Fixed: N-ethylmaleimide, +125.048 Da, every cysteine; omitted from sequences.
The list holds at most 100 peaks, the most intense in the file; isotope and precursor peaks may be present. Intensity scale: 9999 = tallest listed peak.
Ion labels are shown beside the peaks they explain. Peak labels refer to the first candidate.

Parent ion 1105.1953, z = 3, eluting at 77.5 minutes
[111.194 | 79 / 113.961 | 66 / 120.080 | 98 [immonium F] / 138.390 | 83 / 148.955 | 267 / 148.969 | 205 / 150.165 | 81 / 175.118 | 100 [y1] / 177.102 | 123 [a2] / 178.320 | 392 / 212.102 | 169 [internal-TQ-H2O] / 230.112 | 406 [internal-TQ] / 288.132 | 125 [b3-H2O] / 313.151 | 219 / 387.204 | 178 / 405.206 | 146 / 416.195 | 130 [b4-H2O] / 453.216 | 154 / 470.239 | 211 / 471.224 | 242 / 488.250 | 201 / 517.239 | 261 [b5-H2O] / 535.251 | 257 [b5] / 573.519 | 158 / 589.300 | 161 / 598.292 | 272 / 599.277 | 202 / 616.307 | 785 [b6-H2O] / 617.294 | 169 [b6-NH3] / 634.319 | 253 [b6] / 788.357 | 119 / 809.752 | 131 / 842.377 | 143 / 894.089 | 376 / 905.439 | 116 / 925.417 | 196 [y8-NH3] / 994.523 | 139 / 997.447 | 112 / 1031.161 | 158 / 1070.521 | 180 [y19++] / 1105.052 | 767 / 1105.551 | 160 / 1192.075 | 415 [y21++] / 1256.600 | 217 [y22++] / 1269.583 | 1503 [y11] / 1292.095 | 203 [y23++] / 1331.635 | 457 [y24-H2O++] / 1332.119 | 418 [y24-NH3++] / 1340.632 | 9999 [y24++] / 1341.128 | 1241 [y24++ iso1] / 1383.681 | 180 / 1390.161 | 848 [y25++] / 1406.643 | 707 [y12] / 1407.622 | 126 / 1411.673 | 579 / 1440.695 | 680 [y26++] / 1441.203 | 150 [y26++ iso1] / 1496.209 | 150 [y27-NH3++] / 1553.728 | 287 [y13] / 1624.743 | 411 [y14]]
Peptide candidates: {"GFTQTVPAENESLTTIAFHPTENYFATGNR": 0.90}
PTMs: none; Formula: C147H217N39O49; Precursor error: -1.4 ppm; Share of listed intensity explained: 77%; Bonds covered: 12 of 29; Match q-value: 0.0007

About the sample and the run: Species listed for the study: Yarrowia lipolytica and Rhodotorula toruloides. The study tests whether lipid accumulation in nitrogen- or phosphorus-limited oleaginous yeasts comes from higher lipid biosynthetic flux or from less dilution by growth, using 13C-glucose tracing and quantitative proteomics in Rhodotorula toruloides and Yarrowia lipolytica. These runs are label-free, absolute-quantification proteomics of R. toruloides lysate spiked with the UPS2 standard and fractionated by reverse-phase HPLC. Sample conditions: strain: IFO0880; material: cells; method: label-free data-dependent acquisition, Orbitrap Fusion Lumos. Proteolytic enzyme: trypsin. How were the ions fragmented? By HCD.